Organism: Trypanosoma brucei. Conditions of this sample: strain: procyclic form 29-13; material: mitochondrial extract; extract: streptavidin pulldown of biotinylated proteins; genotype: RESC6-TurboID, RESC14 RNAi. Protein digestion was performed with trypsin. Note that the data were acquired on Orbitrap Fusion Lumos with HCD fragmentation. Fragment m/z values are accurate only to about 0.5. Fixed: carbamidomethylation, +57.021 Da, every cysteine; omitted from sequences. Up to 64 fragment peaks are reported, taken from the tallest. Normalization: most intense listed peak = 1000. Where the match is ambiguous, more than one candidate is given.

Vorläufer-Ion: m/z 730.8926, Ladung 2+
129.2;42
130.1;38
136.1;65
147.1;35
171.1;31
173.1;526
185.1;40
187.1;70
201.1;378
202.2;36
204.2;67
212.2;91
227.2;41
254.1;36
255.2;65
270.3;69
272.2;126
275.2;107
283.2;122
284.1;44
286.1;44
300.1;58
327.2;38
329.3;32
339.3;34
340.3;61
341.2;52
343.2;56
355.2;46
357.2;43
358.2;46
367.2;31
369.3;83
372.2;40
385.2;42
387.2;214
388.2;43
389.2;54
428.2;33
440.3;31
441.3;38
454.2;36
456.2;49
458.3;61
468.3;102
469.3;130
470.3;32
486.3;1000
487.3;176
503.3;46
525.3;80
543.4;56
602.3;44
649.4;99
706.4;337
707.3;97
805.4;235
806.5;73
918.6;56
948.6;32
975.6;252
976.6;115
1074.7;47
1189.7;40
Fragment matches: 147.1 y1, 204.2 y2, 275.2 y3, 389.2 y4, 649.4 y6, 706.4 y7, 805.4 y8, 918.6 y9, 1074.7 y11, 1189.7 y12, 201.1 b2, 272.2 b3, 387.2 b4, 543.4 b6, 129.2 y1-H2O, 187.1 y2-NH3, 372.2 y4-NH3, 254.1 b3-H2O, 369.3 b4-H2O, 525.3 b6-H2O, 173.1 a2, 458.3 a5, 468.3 b5-H2O or y5-H2O, 469.3 y5-NH3 or b5-NH3, 486.3 y5 or b5, 975.6 y10 or b10, 136.1 Imm-Y, 388.2 b4 iso1, 707.3 y7 iso1, 806.5 y8 iso1
Best candidate: SLADVGLVGYPNAGK [very high, 99%]
Precursor error: +2.4 ppm | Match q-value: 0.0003 | From protein: GTP-binding protein, putative (Tb10.6k15.3230, Q38AM0) | Measured neutral mass: 1459.771 Da | Stretches of unproven order: S1-L2, V5-G6, Y10-P11